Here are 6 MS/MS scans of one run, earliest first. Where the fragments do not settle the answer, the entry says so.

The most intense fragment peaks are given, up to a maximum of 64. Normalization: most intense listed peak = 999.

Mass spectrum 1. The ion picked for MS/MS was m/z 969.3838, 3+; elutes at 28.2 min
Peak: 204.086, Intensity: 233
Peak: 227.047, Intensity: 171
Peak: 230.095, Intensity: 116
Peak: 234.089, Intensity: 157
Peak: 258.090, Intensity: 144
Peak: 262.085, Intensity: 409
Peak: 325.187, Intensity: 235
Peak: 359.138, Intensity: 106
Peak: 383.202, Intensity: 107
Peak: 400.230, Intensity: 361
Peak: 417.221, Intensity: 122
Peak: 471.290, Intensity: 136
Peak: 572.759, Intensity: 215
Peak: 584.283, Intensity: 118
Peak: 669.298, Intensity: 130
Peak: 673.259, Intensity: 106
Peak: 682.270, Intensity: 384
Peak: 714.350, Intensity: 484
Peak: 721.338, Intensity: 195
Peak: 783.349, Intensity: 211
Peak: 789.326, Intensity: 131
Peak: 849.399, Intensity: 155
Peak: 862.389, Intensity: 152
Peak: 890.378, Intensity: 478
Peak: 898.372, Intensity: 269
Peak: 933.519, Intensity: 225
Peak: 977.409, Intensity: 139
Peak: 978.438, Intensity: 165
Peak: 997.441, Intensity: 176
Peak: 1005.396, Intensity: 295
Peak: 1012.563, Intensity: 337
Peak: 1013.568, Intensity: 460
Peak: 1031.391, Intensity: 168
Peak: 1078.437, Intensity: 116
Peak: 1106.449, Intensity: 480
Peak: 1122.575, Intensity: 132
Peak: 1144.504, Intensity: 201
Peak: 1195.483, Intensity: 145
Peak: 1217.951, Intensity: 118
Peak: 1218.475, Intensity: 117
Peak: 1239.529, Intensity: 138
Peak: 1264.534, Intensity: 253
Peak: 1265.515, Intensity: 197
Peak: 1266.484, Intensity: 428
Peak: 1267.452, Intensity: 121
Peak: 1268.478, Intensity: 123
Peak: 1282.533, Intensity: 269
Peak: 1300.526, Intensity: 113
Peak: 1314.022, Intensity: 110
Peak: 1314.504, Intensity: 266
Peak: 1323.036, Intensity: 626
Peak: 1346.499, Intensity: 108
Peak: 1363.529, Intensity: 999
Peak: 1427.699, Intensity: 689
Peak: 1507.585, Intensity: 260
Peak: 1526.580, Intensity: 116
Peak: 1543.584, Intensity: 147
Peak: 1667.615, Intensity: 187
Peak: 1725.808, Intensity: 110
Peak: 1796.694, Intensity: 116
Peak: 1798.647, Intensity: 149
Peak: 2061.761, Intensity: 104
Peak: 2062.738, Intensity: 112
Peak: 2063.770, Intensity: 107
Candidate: TC[+57.0215]PLNMQHQEC[+57.0215]GSPC[+57.0215]TDTC[+57.0215]S[+27.9949]NPQR (likely); alternatively TC[+57.0215]PLNMQHQEC[+57.0215]GSPC[+57.0215]TDT[+27.9949]C[+57.0215]SNPQR (long shot)
Annotation under the best match:
y3 +PQR 400.230
y6 +C[+57.0215]S[+27.9949]N 789.326
y7 +T 890.378
y8 +D 1005.396
y9 +T 1106.449
y10 +C[+57.0215] 1266.484
y11 +P 1363.529
y11++ 682.270
y13 +GS 1507.585
y14 +C[+57.0215] 1667.615
y17 +HQE 2061.761
y17++ 1031.391
y20++ +NMQ 1217.951
y22++ +PL 1323.036
b2 +TC[+57.0215] 262.085
b3 +P 359.138
b10 1239.529
b13 +C[+57.0215]GS 1543.584
y3-NH3 383.202
y11-NH3 1346.499
y11-H2O++ 673.259
y21-H2O++ 1265.515
y22-H2O++ 1314.022
y22-NH3++ 1314.504
b13-NH3 1526.580
a2 234.089
int(C[+57.0215]P-CO) 230.095
int(C[+57.0215]P) 258.090
int(PLN) 325.187
int(PLNMQ) 584.283
int(PLNMQH) 721.338

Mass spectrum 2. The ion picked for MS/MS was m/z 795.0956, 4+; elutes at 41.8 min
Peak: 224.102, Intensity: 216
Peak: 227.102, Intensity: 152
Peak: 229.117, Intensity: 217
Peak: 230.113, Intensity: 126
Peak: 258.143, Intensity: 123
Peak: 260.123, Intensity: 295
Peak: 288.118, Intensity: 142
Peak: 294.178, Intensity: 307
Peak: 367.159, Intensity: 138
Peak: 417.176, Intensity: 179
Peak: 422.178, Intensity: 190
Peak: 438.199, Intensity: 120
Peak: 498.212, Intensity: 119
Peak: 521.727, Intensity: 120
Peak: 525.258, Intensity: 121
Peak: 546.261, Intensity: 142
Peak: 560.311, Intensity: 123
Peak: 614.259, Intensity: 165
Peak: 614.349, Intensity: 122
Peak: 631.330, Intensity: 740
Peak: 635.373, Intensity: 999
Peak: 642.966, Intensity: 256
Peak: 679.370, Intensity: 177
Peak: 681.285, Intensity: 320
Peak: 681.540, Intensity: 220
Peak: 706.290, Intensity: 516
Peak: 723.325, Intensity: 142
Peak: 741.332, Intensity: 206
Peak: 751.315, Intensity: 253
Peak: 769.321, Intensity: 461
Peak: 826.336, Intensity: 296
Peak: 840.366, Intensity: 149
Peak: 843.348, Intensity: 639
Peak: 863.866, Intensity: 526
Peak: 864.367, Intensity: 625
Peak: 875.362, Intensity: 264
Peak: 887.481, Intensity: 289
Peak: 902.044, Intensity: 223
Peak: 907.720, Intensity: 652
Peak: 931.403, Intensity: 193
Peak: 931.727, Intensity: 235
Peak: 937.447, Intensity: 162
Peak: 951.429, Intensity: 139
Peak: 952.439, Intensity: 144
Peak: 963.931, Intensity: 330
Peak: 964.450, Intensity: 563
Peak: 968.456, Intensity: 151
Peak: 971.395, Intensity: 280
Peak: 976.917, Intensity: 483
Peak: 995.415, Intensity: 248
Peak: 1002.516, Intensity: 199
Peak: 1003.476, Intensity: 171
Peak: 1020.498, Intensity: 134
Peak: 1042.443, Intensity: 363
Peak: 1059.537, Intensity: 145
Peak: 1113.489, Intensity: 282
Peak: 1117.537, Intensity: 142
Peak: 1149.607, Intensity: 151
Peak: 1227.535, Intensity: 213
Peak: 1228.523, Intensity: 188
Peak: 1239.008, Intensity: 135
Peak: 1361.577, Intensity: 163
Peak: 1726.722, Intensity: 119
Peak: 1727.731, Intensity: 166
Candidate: EGTPAPFGDQSHPEPESWNAAQHC[+57.0215]QQDR as its M+1 isotope (near certain)
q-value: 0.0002; Order not shown by the fragments: E1-T3, G8-H12, P13-E14, P15-W18, Q25-R28
Annotation:
y4 546.261
y5 +C[+57.0215] 706.290
y6 +H 843.348
y6++ 422.178
y7 +Q 971.395
y8 +A 1042.443
y8++ 521.727
y9 +A 1113.489
y10 +N 1227.535
y10++ 614.259
y14 1726.722
y14++ 863.866
y16++ +PE 976.917
y21++ 1239.008
y21+++ 826.336
y22+++ +F 875.362
y23+++ +P 907.720
y24+++ +A 931.403
b3 +EGT 288.118
b4-H2O 367.159
b5-H2O 438.199
a3 260.123
int(PFGD) 417.176
y14++ isotope 864.367
y14 isotope 1727.731

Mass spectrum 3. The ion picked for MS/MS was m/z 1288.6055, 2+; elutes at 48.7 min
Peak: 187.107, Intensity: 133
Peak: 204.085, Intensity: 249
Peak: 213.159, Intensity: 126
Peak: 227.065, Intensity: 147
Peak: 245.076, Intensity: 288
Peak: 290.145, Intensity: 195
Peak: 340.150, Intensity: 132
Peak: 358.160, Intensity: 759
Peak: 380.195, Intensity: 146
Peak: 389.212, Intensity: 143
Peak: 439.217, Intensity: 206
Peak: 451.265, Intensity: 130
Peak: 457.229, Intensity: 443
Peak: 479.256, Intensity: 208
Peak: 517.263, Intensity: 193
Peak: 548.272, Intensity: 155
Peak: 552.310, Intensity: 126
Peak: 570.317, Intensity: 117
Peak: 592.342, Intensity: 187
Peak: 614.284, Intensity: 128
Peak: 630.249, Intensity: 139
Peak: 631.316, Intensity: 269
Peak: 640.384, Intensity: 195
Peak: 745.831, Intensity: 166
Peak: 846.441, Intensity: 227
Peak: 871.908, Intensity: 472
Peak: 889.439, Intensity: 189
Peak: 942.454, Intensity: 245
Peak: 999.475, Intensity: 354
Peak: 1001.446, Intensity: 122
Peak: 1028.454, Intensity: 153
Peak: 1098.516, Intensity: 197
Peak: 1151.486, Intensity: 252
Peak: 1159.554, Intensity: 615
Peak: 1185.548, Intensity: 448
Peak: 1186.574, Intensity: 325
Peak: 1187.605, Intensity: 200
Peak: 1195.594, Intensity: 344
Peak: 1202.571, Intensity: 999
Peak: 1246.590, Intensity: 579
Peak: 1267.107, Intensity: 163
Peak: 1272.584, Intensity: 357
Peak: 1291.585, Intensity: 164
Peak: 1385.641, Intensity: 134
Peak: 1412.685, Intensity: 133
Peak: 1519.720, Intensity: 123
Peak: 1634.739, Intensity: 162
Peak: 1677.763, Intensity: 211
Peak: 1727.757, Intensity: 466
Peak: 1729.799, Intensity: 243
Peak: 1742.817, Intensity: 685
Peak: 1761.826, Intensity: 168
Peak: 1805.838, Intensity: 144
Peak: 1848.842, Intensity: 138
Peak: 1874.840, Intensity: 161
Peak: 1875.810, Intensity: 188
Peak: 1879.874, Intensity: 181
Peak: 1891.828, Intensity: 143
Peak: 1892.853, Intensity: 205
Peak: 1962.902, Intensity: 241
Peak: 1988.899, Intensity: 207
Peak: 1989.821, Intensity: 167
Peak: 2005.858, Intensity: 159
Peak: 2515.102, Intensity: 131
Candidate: EDIVLNSQNC[+57.0215]ISPSETRN[+0.9840]QVDR as its M+1 isotope (likely); alternatively EDIVLNSQNC[+57.0215]ISPSETRNQ[+0.9840]VDR as its M+1 isotope (long shot)
Annotation under the best match:
y2 +DR 290.145
y3 +V 389.212
y4 +Q 517.263
y7 +TRN[+0.9840] 889.439
y10 +PSE 1202.571
y16 1891.828
b2 +ED 245.076
b3 +I 358.160
b4 +V 457.229
b5 +L 570.317
y5-H2O 614.284
y8-NH3 1001.446
y10-NH3 1185.548
y11-NH3 1272.584
y12-NH3 1385.641
y16-NH3 1874.840
y17-NH3 1988.899
b2-H2O 227.065
b3-H2O 340.150
b4-H2O 439.217
b5-H2O 552.310

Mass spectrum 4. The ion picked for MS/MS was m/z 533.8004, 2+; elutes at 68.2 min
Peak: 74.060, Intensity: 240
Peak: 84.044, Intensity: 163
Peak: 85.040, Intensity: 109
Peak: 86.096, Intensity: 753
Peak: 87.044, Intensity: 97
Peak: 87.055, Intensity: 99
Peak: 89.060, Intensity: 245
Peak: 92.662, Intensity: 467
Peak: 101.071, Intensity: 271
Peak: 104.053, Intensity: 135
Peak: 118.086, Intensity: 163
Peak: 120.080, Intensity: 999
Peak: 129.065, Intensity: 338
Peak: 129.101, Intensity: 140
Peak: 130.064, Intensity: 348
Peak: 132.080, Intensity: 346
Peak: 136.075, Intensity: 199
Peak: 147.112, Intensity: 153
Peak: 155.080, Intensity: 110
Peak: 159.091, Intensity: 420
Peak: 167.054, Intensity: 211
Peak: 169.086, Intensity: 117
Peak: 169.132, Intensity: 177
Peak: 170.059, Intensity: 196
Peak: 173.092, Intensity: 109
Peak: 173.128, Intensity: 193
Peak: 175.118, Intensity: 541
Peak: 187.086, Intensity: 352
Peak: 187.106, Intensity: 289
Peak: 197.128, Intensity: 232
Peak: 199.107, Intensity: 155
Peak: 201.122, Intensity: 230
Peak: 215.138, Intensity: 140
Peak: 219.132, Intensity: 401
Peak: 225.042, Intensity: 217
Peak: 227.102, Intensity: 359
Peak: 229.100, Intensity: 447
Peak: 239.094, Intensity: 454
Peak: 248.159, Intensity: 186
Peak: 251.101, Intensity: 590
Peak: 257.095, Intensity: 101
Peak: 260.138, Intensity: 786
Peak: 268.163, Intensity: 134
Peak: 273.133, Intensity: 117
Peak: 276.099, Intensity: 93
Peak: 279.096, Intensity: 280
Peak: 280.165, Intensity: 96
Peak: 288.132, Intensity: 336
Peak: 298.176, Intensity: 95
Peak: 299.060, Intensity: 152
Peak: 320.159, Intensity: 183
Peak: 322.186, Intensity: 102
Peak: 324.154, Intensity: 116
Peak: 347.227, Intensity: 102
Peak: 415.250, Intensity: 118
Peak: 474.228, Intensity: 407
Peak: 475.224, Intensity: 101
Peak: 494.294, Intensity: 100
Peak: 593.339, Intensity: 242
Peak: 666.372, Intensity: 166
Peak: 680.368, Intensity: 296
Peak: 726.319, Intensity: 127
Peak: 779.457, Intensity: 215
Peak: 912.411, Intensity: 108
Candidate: TWLTAFVTK (very likely)
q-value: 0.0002; Specificity: one end was not made by the enzyme; Order not shown by the fragments: T1-W2, T4-A5
Annotation:
y1 +K 147.112
y2 +T 248.159
y3 +V 347.227
y4 +F 494.294
y6 +TA 666.372
y7 +L 779.457
b2 +TW 288.132
y1-H2O 129.101
a1 74.060
a2 260.138
int(TAF) 320.159
immonium L/I 86.096
immonium F 120.080
immonium W 159.091

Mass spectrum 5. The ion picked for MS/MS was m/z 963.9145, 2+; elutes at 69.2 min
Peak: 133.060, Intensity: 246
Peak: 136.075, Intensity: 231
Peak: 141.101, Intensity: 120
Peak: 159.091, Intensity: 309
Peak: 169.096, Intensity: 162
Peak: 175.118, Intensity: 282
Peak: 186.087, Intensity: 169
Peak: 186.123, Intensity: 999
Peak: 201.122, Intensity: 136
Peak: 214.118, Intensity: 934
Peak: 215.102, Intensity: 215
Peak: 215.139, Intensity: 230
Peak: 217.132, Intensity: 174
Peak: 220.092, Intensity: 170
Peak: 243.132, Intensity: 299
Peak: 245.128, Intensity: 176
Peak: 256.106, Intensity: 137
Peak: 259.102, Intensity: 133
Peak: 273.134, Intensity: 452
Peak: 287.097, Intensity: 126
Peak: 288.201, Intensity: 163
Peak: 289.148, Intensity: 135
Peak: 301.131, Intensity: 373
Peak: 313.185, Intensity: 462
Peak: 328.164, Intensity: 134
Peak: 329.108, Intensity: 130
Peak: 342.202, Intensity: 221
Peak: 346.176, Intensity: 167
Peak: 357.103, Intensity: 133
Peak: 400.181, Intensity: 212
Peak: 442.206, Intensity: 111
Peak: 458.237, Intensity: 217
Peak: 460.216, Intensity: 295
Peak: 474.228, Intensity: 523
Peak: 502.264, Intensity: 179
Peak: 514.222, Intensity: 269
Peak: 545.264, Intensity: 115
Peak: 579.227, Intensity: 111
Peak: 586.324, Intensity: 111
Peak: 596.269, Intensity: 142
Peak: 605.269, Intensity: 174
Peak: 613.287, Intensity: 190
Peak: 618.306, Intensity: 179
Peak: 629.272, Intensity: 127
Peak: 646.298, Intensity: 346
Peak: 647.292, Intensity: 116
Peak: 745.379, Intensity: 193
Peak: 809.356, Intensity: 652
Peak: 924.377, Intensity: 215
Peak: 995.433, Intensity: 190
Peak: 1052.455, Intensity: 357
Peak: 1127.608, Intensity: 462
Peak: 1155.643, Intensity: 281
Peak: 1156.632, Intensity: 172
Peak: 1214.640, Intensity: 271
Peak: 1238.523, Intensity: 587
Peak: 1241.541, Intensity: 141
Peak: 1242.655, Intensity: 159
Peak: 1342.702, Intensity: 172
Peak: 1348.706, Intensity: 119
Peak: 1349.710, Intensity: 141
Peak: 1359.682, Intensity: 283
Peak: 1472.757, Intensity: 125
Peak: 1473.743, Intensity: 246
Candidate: NVVDGQPFTNWYDNGSN (likely)
Annotation:
y1 +N 133.060
y2 +S 220.092
b2 +NV 214.118
b3 +V 313.185
b6 +DGQ 613.287
y3-H2O 259.102
b6-NH3 596.269
b11-NH3 1241.541
a2 186.123
int(DNG) 287.097
int(PFT-H2O) 328.164
int(PFT) 346.176
int(VDGQ) 400.181
int(PFTN) 460.216
int(PFTNW) 646.298
int(PFTNWY) 809.356
immonium Y 136.075
immonium W 159.091

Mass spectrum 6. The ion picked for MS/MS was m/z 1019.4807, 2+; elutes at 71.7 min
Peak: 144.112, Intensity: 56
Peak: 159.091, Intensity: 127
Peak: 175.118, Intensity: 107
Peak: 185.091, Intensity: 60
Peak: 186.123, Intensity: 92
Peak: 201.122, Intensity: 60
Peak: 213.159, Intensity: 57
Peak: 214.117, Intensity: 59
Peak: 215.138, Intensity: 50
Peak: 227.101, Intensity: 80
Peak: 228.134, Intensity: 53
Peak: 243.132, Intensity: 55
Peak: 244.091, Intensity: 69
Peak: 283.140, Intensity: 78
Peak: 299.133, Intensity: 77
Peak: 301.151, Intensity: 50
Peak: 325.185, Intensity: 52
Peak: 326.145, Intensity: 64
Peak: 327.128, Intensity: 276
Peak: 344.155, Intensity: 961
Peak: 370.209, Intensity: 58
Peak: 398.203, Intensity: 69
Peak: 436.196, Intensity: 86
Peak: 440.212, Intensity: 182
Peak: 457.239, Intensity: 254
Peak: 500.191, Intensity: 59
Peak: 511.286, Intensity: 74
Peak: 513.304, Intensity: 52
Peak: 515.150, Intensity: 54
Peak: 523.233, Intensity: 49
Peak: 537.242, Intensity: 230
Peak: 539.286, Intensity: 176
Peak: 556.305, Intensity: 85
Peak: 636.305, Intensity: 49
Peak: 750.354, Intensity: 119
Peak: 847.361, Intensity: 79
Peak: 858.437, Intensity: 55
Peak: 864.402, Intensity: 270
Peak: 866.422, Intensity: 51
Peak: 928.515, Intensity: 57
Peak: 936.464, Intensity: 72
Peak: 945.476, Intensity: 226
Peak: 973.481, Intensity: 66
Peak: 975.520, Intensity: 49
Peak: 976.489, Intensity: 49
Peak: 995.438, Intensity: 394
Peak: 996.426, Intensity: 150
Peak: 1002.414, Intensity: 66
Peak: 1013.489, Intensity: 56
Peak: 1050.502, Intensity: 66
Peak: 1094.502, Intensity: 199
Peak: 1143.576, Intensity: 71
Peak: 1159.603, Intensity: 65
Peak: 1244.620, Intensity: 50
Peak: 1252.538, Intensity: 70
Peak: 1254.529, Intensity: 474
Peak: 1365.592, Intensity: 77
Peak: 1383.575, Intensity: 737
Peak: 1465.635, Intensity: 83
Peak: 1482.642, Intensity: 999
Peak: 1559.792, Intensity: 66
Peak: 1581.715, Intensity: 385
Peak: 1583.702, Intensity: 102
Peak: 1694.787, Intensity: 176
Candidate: DGK[+43.0058]LVVEC[+57.0215]VMNNVTC[+57.0215]TR (very likely)
Order not shown by the fragments: D1-K3, C15-T16
Annotation:
y1 +R 175.118
y3 +C[+57.0215]T 436.196
y4 +T 537.242
y5 +V 636.305
y6 +N 750.354
y7 +N 864.402
y8 +M 995.438
y9 +V 1094.502
y10 +C[+57.0215] 1254.529
y11 +E 1383.575
y12 +V 1482.642
y13 +V 1581.715
y14 +L 1694.787
b3 +DGK[+43.0058] 344.155
b4 +L 457.239
b5 +V 556.305
y7-NH3 847.361
b3-H2O 326.145
b3-NH3 327.128
b4-NH3 440.212
b5-NH3 539.286
int(NV-CO) 186.123
int(VT) 201.122
int(LV) 213.159
int(NV) 214.117

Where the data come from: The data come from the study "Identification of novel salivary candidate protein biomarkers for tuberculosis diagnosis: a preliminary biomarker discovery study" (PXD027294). Sample: Homo sapiens. Saliva from people presenting with symptoms suggestive of tuberculosis was profiled by label-free shotgun proteomics to find candidate diagnostic protein biomarkers. Eleven confirmed TB cases were age-matched with eleven patients with other respiratory diseases, and pooled TB and non-TB samples were also run. Salivary proteins methanol/chloroform precipitated, FASP trypsin digestion, C18 desalting; nanoLC C18 (60 min 6-40% acetonitrile gradient) on Q Exactive Orbitrap, top-10 data-dependent acquisition, positive mode. Digested with trypsin. Tandem mass spectra were obtained on Q Exactive by means of HCD fragmentation.